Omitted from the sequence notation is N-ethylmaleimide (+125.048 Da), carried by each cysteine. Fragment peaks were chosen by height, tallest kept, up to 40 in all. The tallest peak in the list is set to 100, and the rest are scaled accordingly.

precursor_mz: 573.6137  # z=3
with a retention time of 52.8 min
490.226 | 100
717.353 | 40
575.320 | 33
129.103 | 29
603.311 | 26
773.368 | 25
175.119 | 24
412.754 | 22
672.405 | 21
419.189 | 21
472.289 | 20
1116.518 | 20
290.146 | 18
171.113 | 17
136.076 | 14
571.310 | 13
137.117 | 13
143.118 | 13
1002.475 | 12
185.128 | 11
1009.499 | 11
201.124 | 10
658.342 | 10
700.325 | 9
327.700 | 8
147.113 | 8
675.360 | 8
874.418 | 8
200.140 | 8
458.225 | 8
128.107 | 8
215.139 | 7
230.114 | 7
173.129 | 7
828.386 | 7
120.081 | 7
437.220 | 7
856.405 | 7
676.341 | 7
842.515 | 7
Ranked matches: {"KVDDLSDTQNIAEDR": "near certain"}
Modifications: none
Elemental formula: C69H115N21O30
Error: +4.3 ppm
Share of listed intensity explained: 59%
Bonds covered: 11 of 14
Precursor neutral mass: 1717.819 Da
Annotated peaks:
  490.226 y4
  717.353 y6
  603.311 y5
  773.368 b7
  175.119 y1
  419.189 y3
  1116.518 b10
  290.146 y2
  571.310 b5
  1002.475 b9
  185.128 internal-IA
  201.124 internal-LS
  658.342 b6
  700.325 y6-NH3
  874.418 b8
  458.225 b4
  230.114 internal-TQ
  173.129 internal-LS-CO
  828.386 y7-NH3
  856.405 b8-H2O

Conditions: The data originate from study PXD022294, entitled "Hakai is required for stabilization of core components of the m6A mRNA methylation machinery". Species sampled: Drosophila melanogaster. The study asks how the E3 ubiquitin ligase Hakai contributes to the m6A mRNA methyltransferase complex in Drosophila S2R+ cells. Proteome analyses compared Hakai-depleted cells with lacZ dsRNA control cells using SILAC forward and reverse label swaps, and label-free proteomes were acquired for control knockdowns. Cleaved with trypsin. Instrument: Q Exactive Plus (fragmentation by HCD).